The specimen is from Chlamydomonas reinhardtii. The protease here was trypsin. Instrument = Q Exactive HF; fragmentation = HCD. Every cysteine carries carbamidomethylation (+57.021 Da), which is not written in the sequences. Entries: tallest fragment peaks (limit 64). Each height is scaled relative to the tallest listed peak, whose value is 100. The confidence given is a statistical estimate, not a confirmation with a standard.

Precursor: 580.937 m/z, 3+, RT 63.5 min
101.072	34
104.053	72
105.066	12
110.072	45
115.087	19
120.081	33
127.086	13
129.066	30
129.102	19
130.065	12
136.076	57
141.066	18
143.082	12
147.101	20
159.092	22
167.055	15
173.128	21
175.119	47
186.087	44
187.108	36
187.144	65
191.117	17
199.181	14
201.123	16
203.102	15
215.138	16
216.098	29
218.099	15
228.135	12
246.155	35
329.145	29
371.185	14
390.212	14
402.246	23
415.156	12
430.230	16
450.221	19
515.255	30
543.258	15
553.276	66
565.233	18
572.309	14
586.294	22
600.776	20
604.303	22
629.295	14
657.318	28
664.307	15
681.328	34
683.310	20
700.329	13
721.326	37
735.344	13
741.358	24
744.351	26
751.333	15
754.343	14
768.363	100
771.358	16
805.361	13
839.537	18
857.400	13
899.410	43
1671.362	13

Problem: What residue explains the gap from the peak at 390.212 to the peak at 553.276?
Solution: Gap 163.064: tyrosine (Y), residue mass 163.063.

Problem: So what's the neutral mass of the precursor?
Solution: The neutral mass is 1739.789 Da, from (m/z − 1.00728) × 3.

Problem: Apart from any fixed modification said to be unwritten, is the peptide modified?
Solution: The answer is no.

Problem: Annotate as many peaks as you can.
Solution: y6 768.363; immonium M 104.053; y4 553.276; a2 187.144; immonium Y 136.076; y1 175.119; y7 899.410; y5 681.328; immonium Q 101.072; DAAA internal 329.145; b7-NH3 683.310; b8 771.358; b2 215.138; y5-NH3 664.307; y6-NH3 751.333; y3 390.212; b8-NH3 754.343; b6 629.295; b7 700.329; NNDA internal 415.156

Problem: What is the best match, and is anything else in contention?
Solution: TLNNDAAAAMSQYNTR, probability 0.99

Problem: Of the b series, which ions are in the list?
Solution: b2, b6, b7 and b8.

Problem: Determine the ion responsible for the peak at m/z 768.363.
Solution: m/z 768.363 corresponds to y6, i.e. the last 6 residues (SQYNTR), charge 1+.

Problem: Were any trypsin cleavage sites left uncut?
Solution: Missed sites: 0.

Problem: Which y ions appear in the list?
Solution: y1, y3, y4, y5, y6 and y7.